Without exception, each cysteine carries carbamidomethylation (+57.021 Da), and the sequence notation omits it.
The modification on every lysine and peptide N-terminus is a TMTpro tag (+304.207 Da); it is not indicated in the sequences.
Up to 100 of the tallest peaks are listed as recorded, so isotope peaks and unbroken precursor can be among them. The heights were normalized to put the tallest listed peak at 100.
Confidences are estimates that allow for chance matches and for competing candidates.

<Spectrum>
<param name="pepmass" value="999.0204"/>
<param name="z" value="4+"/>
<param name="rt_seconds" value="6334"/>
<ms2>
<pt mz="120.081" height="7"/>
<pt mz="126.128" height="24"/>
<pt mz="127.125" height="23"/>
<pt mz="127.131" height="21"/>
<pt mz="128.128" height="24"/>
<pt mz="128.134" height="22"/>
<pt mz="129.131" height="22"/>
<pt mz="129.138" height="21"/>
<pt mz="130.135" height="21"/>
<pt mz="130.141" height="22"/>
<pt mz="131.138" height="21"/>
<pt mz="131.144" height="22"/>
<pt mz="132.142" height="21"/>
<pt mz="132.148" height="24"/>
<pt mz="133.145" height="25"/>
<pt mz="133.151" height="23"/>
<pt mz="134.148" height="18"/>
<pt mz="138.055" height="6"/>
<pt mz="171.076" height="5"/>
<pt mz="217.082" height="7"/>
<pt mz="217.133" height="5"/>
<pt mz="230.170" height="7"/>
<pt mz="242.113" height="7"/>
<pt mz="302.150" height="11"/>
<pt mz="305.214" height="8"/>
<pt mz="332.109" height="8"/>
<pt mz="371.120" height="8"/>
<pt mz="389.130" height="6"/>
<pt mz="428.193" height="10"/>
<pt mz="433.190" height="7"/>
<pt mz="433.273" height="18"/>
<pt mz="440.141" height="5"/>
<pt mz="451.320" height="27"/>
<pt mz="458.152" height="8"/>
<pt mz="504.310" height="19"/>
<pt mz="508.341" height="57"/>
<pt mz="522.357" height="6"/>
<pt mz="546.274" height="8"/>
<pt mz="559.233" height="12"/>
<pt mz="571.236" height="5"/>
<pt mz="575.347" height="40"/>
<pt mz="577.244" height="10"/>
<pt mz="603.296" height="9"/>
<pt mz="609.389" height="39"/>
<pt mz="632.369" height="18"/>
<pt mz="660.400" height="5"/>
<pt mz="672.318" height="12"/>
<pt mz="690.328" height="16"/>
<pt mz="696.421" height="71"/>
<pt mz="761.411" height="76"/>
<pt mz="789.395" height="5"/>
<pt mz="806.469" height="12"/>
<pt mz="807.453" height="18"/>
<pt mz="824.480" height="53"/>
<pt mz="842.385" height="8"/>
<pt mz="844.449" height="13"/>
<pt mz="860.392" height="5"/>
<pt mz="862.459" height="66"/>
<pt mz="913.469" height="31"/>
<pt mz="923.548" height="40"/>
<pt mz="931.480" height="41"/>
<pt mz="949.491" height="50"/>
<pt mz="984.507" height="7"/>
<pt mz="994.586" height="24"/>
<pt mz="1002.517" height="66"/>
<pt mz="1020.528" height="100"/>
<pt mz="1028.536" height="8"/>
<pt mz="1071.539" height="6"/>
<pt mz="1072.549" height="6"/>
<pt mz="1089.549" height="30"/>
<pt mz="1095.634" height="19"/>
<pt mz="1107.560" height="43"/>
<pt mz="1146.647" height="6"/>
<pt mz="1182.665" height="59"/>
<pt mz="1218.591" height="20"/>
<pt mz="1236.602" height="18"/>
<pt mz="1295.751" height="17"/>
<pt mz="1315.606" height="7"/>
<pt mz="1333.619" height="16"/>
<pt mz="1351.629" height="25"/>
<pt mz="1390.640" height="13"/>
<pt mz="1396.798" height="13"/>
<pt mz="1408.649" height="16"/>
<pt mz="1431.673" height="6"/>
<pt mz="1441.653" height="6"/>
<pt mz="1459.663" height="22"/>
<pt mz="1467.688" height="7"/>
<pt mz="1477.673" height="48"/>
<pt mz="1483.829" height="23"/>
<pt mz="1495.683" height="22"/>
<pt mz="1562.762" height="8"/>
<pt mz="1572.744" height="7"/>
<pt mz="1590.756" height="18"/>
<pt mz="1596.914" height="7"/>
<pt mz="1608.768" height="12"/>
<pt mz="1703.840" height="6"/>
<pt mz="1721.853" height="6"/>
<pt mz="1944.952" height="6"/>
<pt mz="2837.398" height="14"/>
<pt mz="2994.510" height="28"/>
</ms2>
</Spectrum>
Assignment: QAAGETSASEN(+0.98)GSLLVSGPFGMLSTISTAVQSTGK
How sure: almost certain, 98%
Calculated monoisotopic mass: 3992.0545 Da
Precursor error: -0.5 ppm
Matched intensity: 84%
Bond coverage: 28 of 34
Protein: Family with sequence similarity 114, member A2 (Fam114a2, A0ABK0LAK6)
Organism: Rattus norvegicus
Precursor neutral mass: 3992.052 Da
Order not shown by the fragments: V16-M22
Fragment matches:
y1 451.320
y2 508.341
y3 609.389
y4 696.421
y5 824.480
y6 923.548
y7 994.586
y8 1095.634
y9 1182.665
y10 1295.751
y11 1396.798
y12 1483.829
y13 1596.914
b1 433.273
b2 504.310
b3 575.347
b4 632.369
b5 761.411
b6 862.459
b7 949.491
b8 1020.528
b9 1107.560
b10 1236.602
b11 1351.629
b12 1408.649
b13 1495.683
b14 1608.768
b15 1721.853
y5-H2O 806.469
y5-NH3 807.453
b6-H2O 844.449
b7-H2O 931.480
b8-H2O 1002.517
b9-H2O 1089.549
b10-H2O 1218.591
b11-H2O 1333.619
b12-H2O 1390.640
b13-H2O 1477.673
b14-H2O 1590.756
b15-H2O 1703.840
a13 1467.688
internal SE 217.082
internal SGP 242.113
internal GPF 302.150
internal SEN(+0.98) 332.109
internal SEN(+0.98)G 389.130
internal PFGM 433.190
internal PFGML 546.274
F immonium 120.081
tag ion 305.214
reporter 126.128
reporter 127.125
reporter 127.131
reporter 128.128
reporter 128.134
reporter 129.131
reporter 129.138
reporter 130.135
reporter 130.141
reporter 131.138
reporter 131.144
reporter 132.142
reporter 132.148
reporter 133.145
reporter 133.151
reporter 134.148

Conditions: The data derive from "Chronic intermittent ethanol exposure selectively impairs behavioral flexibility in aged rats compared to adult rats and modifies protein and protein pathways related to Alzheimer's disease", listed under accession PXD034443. Source organism: Rattus norvegicus. Sample details: material: hippocampus; time: young adult (8 weeks old at start); tmt mix: ethanol gavage and water gavage rats; fraction: 14. Cleaved with trypsin. The peptides were measured on Q Exactive HF.